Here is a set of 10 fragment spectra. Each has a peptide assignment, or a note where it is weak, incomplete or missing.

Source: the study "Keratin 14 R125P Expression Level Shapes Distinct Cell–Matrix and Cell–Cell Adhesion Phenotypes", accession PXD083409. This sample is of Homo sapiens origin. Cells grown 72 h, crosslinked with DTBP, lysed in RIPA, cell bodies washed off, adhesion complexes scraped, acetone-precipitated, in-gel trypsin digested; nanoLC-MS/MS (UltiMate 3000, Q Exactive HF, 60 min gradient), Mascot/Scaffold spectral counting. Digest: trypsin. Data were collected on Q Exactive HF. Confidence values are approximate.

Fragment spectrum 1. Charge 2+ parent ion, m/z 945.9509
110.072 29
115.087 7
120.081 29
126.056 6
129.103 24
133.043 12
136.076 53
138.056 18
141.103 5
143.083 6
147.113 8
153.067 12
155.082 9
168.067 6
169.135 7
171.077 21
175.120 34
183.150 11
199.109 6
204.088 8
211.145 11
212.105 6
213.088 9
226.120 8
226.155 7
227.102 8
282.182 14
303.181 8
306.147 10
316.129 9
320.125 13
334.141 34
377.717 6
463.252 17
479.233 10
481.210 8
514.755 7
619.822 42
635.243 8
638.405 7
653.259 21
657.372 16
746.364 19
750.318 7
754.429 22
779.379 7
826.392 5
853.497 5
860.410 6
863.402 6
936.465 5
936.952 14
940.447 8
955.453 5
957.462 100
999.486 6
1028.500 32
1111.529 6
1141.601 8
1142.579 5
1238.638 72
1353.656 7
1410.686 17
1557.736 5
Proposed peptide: (ac)-AGYFGDPLAPNPADKC(cam)R (80%)
Matched peaks:
120.081 → imm(F)
133.043 → imm(C(cam))
136.076 → imm(Y)
143.083 → a2
153.067 → b2-18
171.077 → b2
175.120 → y1
183.150 → PL-28 internal
211.145 → PL internal
212.105 → PN internal
213.088 → DP internal
282.182 → PLA internal
306.147 → a3
316.129 → b3-18
320.125 → FGD internal
334.141 → b3
463.252 → y3
479.233 → y8^2+
481.210 → b4
514.755 → y9^2+
619.822 → y11^2+
635.243 → b6-18
653.259 → b6
746.364 → y6
750.318 → b7
779.379 → y14^2+
860.410 → y7
863.402 → b8
936.952 → precursor-18^2+
957.462 → y8
1028.500 → y9
1238.638 → y11
1353.656 → y12
1410.686 → y13

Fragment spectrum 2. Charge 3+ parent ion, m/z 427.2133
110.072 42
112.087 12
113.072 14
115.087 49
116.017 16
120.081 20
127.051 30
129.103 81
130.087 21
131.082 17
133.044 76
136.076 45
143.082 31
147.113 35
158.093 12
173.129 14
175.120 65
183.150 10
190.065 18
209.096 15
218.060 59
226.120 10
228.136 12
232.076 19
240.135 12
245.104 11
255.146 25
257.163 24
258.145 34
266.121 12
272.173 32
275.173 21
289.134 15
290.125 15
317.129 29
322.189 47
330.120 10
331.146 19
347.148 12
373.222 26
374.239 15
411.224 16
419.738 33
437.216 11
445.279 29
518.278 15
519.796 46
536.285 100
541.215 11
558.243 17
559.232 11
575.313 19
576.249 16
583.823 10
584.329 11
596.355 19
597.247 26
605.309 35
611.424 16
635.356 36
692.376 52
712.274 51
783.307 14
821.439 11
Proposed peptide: (ac)-QHGPNVC(cam)AVQK (80%)
Matched peaks:
110.072 → imm(H)
129.103 → y1-18
130.087 → y1-17
133.044 → imm(C(cam))
143.082 → a1
147.113 → y1
257.163 → y2-18
258.145 → y2-17
275.173 → y2
290.125 → b2-18
347.148 → b3-18
374.239 → y3
445.279 → y4
558.243 → b5-18
559.232 → b5-17
576.249 → b5
605.309 → y5

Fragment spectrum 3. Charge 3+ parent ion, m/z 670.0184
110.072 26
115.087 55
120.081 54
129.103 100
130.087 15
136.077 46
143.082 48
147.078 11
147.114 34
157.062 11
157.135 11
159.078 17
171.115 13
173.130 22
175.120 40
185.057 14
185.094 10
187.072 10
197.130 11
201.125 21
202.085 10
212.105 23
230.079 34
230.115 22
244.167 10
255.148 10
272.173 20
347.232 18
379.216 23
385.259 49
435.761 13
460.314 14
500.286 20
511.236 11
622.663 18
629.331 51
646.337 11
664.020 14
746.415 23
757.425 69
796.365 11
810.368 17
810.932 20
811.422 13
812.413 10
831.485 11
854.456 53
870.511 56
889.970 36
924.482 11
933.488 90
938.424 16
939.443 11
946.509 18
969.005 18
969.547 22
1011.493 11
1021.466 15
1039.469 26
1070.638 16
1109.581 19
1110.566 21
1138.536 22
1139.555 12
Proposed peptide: AASASESALQTVIKEDLPR plus a sodium ion in place of a proton (+21.982 Da), site not determined (90%)
Matched peaks:
115.087 → a2
143.082 → b2
159.078 → AS internal
173.130 → TV-28 internal
175.120 → y1
201.125 → TV internal
212.105 → b3-18
230.115 → b3
255.148 → y2-17
272.173 → y2
379.216 → y6^2+
385.259 → y3
435.761 → y7^2+
500.286 → y4
622.663 → y17^3+
629.331 → y5
646.337 → y18^3+
664.020 → precursor-18^3+
757.425 → y6
810.368 → b9
810.932 → y14^2+
854.456 → y15^2+
870.511 → y7
889.970 → y16^2+
924.482 → y17-18^2+
933.488 → y17^2+
938.424 → b10
969.005 → y18^2+
1021.466 → b11-18
1039.469 → b11
1070.638 → y9
1138.536 → b12

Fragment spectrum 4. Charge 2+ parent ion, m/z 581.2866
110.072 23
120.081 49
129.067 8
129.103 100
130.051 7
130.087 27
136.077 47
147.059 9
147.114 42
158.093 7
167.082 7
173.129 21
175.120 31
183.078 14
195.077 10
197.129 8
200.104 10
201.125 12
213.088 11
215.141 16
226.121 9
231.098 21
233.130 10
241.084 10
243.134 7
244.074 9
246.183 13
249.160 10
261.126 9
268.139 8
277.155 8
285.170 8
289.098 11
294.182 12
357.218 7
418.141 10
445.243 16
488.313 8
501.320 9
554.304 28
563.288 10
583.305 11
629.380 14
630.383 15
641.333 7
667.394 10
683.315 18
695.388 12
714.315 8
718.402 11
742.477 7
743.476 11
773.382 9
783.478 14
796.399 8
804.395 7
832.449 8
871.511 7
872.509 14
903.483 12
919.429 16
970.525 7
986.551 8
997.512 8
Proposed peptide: EEANTELEVK (99%)
Matched peaks:
129.103 → y1-18
130.087 → y1-17
147.114 → y1
231.098 → a2
241.084 → b2-18
246.183 → y2
357.218 → y3-18
488.313 → y4
718.402 → y6
832.449 → y7
903.483 → y8

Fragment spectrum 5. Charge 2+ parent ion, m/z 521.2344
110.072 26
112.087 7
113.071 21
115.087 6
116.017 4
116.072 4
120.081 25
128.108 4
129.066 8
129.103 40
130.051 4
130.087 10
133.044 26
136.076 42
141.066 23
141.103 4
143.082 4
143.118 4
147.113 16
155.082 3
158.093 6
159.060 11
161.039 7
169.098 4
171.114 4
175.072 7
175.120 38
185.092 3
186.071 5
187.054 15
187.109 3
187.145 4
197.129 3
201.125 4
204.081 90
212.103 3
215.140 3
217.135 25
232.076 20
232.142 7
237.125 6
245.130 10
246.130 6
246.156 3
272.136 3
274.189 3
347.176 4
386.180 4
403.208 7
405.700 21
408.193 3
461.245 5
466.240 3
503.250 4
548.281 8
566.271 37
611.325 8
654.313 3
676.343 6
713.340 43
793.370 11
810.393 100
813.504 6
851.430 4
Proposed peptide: C(cam)APFYNNR (99%)
Matched peaks:
112.087 → imm(R-17)
120.081 → imm(F)
133.044 → a1
136.076 → imm(Y)
141.103 → AP-28 internal
158.093 → y1-17
169.098 → AP internal
175.120 → y1
204.081 → a2
217.135 → PF-28 internal
232.076 → b2
245.130 → PF internal
272.136 → y2-17
386.180 → y3-17
403.208 → y3
405.700 → y6^2+
408.193 → PFY internal
566.271 → y4
713.340 → y5
793.370 → y6-17
810.393 → y6

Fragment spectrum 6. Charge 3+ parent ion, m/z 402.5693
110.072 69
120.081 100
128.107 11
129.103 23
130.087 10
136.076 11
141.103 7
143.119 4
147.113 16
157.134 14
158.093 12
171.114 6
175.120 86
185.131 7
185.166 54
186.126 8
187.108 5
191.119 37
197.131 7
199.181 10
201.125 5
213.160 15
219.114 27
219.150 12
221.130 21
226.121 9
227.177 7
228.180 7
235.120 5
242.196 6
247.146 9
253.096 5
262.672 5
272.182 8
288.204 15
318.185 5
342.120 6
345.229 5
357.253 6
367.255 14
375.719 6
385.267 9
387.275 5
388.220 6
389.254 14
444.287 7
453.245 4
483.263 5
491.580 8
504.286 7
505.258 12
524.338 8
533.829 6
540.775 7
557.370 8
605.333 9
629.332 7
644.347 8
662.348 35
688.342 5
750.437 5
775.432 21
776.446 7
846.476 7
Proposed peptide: LVFALGTDGK(cam)K (75%)
Matched peaks:
120.081 → imm(F)
129.103 → y1-18
130.087 → y1-17
147.113 → y1
185.166 → a2
213.160 → b2
318.185 → VFA internal
388.220 → y7^2+
389.254 → y3
504.286 → y4
605.333 → y5
644.347 → y6-18
662.348 → y6
775.432 → y7
846.476 → y8

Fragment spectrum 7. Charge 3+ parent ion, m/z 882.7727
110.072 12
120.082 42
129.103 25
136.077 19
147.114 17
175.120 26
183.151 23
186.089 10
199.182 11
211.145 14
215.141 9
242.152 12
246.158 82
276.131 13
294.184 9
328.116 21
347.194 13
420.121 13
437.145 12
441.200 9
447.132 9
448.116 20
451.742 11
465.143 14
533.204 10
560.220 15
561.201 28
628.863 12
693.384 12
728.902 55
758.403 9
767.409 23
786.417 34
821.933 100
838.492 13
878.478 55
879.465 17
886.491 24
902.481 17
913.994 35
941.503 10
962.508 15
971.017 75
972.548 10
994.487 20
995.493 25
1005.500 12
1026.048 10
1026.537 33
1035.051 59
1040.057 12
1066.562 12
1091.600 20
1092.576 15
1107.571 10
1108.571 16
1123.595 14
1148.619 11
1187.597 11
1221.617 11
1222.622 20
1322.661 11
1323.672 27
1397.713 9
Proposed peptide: QC(triox)ANLQNAIADAEQRGELALKDAR (85%)
Matched peaks:
175.120 → y1
186.089 → AN internal
242.152 → LQ internal
246.158 → y2
437.145 → a4
447.132 → b4-18
448.116 → b4-17
465.143 → b4
560.220 → b5-18
561.201 → b5-17
628.863 → y11^2+
693.384 → y12^2+
728.902 → y13^2+
786.417 → y14^2+
821.933 → y15^2+
878.478 → y16^2+
913.994 → y17^2+
962.508 → y18-17^2+
971.017 → y18^2+
972.548 → y9
1026.048 → y19-18^2+
1026.537 → y19-17^2+
1035.051 → y19^2+
1091.600 → y20^2+
1148.619 → y21^2+

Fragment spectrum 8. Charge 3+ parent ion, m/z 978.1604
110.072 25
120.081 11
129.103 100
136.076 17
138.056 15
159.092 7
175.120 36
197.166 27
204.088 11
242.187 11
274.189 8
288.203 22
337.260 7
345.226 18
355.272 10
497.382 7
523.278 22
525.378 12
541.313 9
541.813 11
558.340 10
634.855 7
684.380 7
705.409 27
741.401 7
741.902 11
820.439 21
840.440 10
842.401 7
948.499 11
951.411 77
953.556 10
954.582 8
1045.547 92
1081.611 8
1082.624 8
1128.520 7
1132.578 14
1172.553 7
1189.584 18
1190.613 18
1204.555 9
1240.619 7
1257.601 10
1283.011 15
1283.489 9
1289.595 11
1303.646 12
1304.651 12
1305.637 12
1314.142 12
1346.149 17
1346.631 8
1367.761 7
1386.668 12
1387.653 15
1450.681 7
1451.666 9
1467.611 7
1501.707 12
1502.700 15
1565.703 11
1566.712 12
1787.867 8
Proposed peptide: KIIGIFSGHQ(deam)WVDM(ox)NGSPQDFNVAVR (70%); KIIGIFSGHQWVDM(ox)N(deam)GSPQDFNVAVR (5%)
The peaks do not settle the modification site.
Matched peaks, assuming the first:
110.072 → imm(H)
120.081 → imm(F)
159.092 → imm(W)
175.120 → y1
242.187 → b2
274.189 → y2
337.260 → b3-18
345.226 → y3
355.272 → b3
497.382 → a5
523.278 → y9^2+
525.378 → b5
541.313 → y5-17
541.813 → b10^2+
558.340 → y5
634.855 → b11^2+
684.380 → b12^2+
705.409 → y6
741.902 → b13^2+
820.439 → y7
948.499 → y8
953.556 → b9
1045.547 → y9
1082.624 → b10
1132.578 → y10
1172.553 → y11-17
1189.584 → y11
1204.555 → y21^2+
1257.601 → y23-64^2+
1289.595 → y23^2+
1303.646 → y12
1304.651 → y12 M+1
1314.142 → y24-64^2+
1346.149 → y24^2+
1367.761 → b12
1450.681 → y13
1501.707 → y14-64
1502.700 → y14-64 M+1
1565.703 → y14
1566.712 → y14 M+1

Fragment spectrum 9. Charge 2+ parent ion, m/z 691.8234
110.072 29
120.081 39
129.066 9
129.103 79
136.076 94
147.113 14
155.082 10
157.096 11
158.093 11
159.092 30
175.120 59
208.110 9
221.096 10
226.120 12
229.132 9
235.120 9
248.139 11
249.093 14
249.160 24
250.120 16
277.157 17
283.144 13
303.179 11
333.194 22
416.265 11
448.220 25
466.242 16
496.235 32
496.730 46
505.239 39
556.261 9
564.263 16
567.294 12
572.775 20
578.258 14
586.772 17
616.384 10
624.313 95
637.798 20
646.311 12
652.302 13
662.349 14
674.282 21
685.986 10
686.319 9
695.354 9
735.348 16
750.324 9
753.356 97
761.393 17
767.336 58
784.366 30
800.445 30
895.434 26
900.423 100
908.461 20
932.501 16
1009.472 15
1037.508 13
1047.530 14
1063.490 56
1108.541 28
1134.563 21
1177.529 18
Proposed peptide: M(ox)TSDGGW(ox)TVIQR (40%)
Matched peaks:
158.093 → y1-17
159.092 → imm(W)
175.120 → y1
221.096 → a2
249.093 → b2
303.179 → y2
416.265 → y3
616.384 → y5
800.445 → y6-18
932.501 → y8
1047.530 → y9
1134.563 → y10

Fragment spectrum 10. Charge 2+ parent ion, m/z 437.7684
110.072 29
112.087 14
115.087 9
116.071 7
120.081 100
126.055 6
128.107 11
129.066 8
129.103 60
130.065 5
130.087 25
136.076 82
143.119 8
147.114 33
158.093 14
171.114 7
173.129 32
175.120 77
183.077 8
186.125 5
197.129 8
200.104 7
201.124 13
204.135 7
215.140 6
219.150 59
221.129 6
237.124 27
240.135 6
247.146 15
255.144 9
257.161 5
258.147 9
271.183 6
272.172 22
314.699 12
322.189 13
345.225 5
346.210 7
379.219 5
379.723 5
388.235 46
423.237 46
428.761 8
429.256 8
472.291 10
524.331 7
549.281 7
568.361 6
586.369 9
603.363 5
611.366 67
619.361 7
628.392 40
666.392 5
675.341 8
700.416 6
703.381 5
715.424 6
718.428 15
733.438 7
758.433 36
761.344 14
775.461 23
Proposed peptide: VFSIRPR (95%)
Matched peaks:
112.087 → imm(R-17)
120.081 → imm(F)
158.093 → y1-17
173.129 → SI-28 internal
175.120 → y1
201.124 → SI internal
219.150 → a2
247.146 → b2
255.144 → y2-17
271.183 → y4^2+
272.172 → y2
314.699 → y5^2+
379.723 → y6-17^2+
388.235 → y6^2+
428.761 → precursor-18^2+
429.256 → precursor-17^2+
524.331 → y4-17
603.363 → b5
611.366 → y5-17
628.392 → y5
700.416 → b6
758.433 → y6-17
775.461 → y6